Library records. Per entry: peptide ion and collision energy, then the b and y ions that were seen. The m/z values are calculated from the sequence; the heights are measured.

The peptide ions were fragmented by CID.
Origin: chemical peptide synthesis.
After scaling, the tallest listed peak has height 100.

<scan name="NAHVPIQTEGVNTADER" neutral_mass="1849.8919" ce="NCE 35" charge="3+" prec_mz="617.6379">
<mz_values>245.616 304.162 316.679 323.146 353.162 380.709 402.696 419.188 422.215 431.233 490.226 495.754 519.267 524.265 546.252 573.799 591.273 630.820 632.352 681.344 705.316 715.350 716.863 760.410 774.376 804.385 838.897 861.406 990.449 1047.522 1091.496 1146.590</mz_values>
<intensity_values>2 16 1 3 2 15 3 20 34 13 26 42 1 38 13 100 21 8 9 32 57 3 21 16 6 11 8 45 14 8 8 3</intensity_values>
<ion>"y4²⁺" "y2" "b6²⁺" "b3" "y6²⁺" "b7²⁺" "y7²⁺" "y3" "b4" "b8²⁺" "y4" "b9²⁺" "b5" "b10²⁺" "y10²⁺" "b11²⁺" "y5" "b12²⁺" "b6" "b13²⁺" "y6" "y13²⁺" "b14²⁺" "b7" "b15²⁺" "y7" "b16²⁺" "y8" "y9" "b10" "y10" "b11"</ion>
</scan>

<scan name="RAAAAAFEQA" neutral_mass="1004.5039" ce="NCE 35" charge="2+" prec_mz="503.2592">
<mz_values>218.114 221.132 228.146 256.651 299.183 330.185 347.156 370.220 394.706 441.257 458.735 494.225 512.294 565.262 636.299 659.362 707.336 778.373 788.405 849.410 916.464</mz_values>
<intensity_values>10 3 3 3 4 16 14 10 52 22 93 100 32 6 8 47 2 4 33 10 2</intensity_values>
<ion>"y2" "b5²⁺" "b2" "b6²⁺" "b3" "b7²⁺" "y3" "b4" "b8²⁺" "b5" "b9²⁺" "y4" "b6" "y5" "y6" "b7" "y7" "y8" "b8" "y9" "b9"</ion>
</scan>

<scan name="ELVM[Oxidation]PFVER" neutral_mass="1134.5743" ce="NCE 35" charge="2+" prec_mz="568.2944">
<mz_values>175.119 243.134 304.162 324.179 342.202 397.697 403.230 447.231 489.238 503.773 550.298 647.351 794.387 832.427 893.455 961.470</mz_values>
<intensity_values>2 4 13 17 3 24 8 21 10 1 9 100 22 2 6 1</intensity_values>
<ion>"y1" "b2" "y2" "y5²⁺" "b3" "y6²⁺" "y3" "y7²⁺" "b4" "y8²⁺" "y4" "y5" "y6" "b7" "y7" "b8"</ion>
</scan>

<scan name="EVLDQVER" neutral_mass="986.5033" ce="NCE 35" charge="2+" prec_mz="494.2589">
<mz_values>175.119 229.118 304.162 342.202 380.203 403.230 457.229 531.289 585.288 646.315 684.356 759.400 813.399</mz_values>
<intensity_values>24 20 65 3 84 55 3 52 2 100 2 53 4</intensity_values>
<ion>"y1" "b2" "y2" "b3" "y6²⁺" "y3" "b4" "y4" "b5" "y5" "b6" "y6" "b7"</ion>
</scan>

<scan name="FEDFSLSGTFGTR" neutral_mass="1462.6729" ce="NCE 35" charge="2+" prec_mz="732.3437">
<mz_values>276.167 277.118 333.188 392.145 480.257 539.214 581.304 626.246 638.326 658.810 725.358 739.330 826.362 838.442 883.383 925.474 984.431 1072.542 1131.499 1187.569 1188.521 1289.568 1316.612</mz_values>
<intensity_values>2 14 12 24 21 12 16 14 76 2 100 6 20 46 5 60 7 21 5 44 12 2 1</intensity_values>
<ion>"y2" "b2" "y3" "b3" "y4" "b4" "y5" "b5" "y6" "y12²⁺" "y7" "b6" "b7" "y8" "b8" "y9" "b9" "y10" "b10" "y11" "b11" "b12" "y12"</ion>
</scan>

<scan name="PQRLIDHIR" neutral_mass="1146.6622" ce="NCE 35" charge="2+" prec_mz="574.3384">
<mz_values>175.119 226.119 288.203 382.220 425.262 430.741 461.783 487.283 495.304 525.812 540.289 608.388 653.373 723.415 766.457 860.474 973.558</mz_values>
<intensity_values>6 1 1 3 90 6 2 6 4 3 2 2 1 100 5 4 8</intensity_values>
<ion>"y1" "b2" "y2" "b3" "y3" "b7²⁺" "y7²⁺" "b8²⁺" "b4" "y8²⁺" "y4" "b5" "y5" "b6" "y6" "b7" "b8"</ion>
</scan>

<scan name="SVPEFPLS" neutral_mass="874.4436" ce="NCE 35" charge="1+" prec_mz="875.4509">
<mz_values>316.187 463.255 560.271 657.324 689.350 770.408</mz_values>
<intensity_values>7 6 18 1 100 6</intensity_values>
<ion>"y3" "y4" "b5" "b6" "y6" "b7"</ion>
</scan>

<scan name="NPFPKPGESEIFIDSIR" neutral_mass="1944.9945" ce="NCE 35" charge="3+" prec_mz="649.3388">
<mz_values>212.103 245.635 288.203 341.190 359.171 375.235 432.253 434.222 477.738 490.262 540.290 542.259 584.319 598.801 603.346 604.812 633.322 672.335 681.372 681.849 728.877 745.896 750.414 786.391 794.422 829.907 863.499 867.957 886.449 954.468 992.541 1083.510 1196.595 1362.690</mz_values>
<intensity_values>3 2 5 5 15 32 7 2 1 29 2 31 2 62 43 15 2 24 3 5 16 5 78 22 100 11 17 17 11 1 2 13 6 2</intensity_values>
<ion>"b2" "y4²⁺" "y2" "b6²⁺" "b3" "y3" "y7²⁺" "b8²⁺" "b9²⁺" "y4" "y9²⁺" "b10²⁺" "b5" "b11²⁺" "y5" "y10²⁺" "y11²⁺" "b12²⁺" "b6" "y12²⁺" "b13²⁺" "y13²⁺" "y6" "b14²⁺" "y14²⁺" "b15²⁺" "y7" "y15²⁺" "b16²⁺" "b9" "y8" "b10" "b11" "y12"</ion>
</scan>

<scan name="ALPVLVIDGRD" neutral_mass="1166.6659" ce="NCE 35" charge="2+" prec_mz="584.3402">
<mz_values>185.128 347.167 381.250 462.194 492.280 494.334 517.821 548.822 575.278 593.402 674.347 706.486 787.431 821.513 983.552</mz_values>
<intensity_values>1 2 3 16 100 11 38 4 27 7 9 9 5 2 6</intensity_values>
<ion>"b2" "y3" "b4" "y4" "y9²⁺" "b5" "b10²⁺" "y10²⁺" "y5" "b6" "y6" "b7" "y7" "b8" "y9"</ion>
</scan>